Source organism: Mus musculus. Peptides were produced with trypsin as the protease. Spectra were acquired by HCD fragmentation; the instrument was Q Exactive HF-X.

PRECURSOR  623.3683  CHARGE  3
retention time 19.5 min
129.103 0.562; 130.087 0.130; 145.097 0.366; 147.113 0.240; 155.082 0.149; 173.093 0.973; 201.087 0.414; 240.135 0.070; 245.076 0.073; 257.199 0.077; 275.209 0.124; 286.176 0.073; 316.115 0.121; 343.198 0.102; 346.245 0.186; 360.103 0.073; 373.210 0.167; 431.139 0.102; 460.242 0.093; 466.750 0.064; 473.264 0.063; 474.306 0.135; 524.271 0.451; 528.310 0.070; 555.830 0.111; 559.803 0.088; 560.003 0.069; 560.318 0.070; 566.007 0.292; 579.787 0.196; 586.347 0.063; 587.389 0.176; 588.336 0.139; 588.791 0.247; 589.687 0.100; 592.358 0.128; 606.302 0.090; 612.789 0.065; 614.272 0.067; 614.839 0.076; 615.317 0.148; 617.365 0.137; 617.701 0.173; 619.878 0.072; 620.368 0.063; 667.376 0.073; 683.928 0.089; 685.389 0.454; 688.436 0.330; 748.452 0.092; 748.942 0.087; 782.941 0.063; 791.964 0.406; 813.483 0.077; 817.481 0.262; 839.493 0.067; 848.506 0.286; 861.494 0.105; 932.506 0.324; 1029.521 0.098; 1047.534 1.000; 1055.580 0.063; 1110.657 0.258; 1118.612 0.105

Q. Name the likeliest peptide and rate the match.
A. TALSEKKPTVKPKSPEK
Reliability: very strong

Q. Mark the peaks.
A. {"147.113": "y1", "460.242": "y4", "588.336": "y5", "685.389": "y6", "343.198": "y6²⁺", "813.483": "y7", "1110.657": "y10", "555.830": "y10²⁺", "619.878": "y11²⁺", "683.928": "y12²⁺", "791.964": "y14²⁺", "848.506": "y15²⁺", "566.007": "y15³⁺", "589.687": "y16³⁺", "173.093": "b2", "286.176": "b3", "373.210": "b4", "528.310": "b10²⁺", "592.358": "b11²⁺", "748.452": "b14²⁺", "861.494": "b16²⁺", "129.103": "y1-H2O", "130.087": "y1-NH3", "667.376": "y6-H2O", "839.493": "y15-H2O²⁺", "155.082": "b2-H2O", "145.097": "a2", "617.365": "p-H2O³⁺", "257.199": "int KK", "617.701": "p-H2O³⁺+i"}